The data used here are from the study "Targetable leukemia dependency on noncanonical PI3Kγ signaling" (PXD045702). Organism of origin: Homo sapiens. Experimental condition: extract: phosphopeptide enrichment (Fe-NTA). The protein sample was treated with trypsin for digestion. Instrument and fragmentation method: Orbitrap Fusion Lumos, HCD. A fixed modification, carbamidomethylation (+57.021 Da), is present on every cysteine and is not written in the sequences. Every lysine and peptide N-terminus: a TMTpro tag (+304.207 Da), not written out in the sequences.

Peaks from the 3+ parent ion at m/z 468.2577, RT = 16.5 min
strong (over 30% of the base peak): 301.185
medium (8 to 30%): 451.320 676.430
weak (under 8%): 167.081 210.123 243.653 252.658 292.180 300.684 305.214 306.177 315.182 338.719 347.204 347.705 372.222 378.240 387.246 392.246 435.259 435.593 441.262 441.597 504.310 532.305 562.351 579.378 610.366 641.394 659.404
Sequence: SAS[Phospho]PPQK
ID confidence: 0.99
Other candidates: -
Mods: phosphorylation on S3 | Precursor mass error: -0.1 ppm | Matched intensity: 30% | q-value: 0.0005 | Source protein: RNA polymerase II elongation factor ELL (ELL, P55199) | Location: 317-323 | Residues whose order the peaks leave open: A2-S3
Peak assignments:
676.430,y3
451.320,y1
579.378,y2
392.246,b1
562.351,y2-NH3
532.305,b3-H3PO4
305.214,intact tag
338.719,y3++
387.246,y4++
659.404,y3-NH3